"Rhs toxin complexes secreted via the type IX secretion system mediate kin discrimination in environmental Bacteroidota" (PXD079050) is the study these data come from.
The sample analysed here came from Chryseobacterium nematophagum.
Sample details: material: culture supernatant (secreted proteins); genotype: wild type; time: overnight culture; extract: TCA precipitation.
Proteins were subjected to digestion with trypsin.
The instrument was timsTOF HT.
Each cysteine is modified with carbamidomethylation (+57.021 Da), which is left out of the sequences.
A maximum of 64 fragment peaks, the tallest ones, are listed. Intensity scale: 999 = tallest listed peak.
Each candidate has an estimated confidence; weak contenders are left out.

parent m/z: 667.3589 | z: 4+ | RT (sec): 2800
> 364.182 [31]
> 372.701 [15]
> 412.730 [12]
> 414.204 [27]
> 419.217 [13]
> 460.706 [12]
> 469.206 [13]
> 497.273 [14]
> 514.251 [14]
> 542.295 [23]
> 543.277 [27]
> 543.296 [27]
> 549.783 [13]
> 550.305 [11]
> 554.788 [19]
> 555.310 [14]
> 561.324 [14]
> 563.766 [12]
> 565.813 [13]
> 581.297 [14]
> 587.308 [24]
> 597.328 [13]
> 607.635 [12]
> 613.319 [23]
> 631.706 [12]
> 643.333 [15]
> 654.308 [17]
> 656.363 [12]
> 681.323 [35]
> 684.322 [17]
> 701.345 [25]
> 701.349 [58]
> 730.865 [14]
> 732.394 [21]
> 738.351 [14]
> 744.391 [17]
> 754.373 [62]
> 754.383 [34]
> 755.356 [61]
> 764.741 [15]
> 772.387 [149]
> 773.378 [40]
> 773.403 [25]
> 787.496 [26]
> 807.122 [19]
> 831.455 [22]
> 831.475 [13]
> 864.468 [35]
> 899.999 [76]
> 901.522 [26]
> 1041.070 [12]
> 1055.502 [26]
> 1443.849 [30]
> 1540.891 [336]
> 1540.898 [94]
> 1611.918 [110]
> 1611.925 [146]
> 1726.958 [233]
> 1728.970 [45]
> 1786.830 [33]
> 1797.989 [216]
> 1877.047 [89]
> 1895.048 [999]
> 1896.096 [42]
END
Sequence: TEKVENAPADAPNIRCILLEVVSK [highly likely, 90%]
Modified residues: only the fixed ones | Formula: C115H196N32O38S | Explained intensity: 67% | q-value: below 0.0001 | Source protein: DUF4377 domain-containing protein (D1632_13640, A0A3M7LC77) | Position in protein: 45-68 | Precursor neutral mass: 2665.406 Da | Residues the ladder does not order: T1-E5, N13-I17, E20-K24
Assigned peaks:
561.324 → y5
787.496 → y7
1443.849 → y12
1540.891 → y13
1611.925 → y14
1726.958 → y15
1797.989 → y16
1895.048 → y17
587.308 → b5
701.345 → b6
772.387 → b7
1055.502 → b10
563.766 → b11++
1877.047 → y17-H2O
684.322 → b6-NH3
754.373 → b7-H2O
755.356 → b7-NH3
744.391 → a7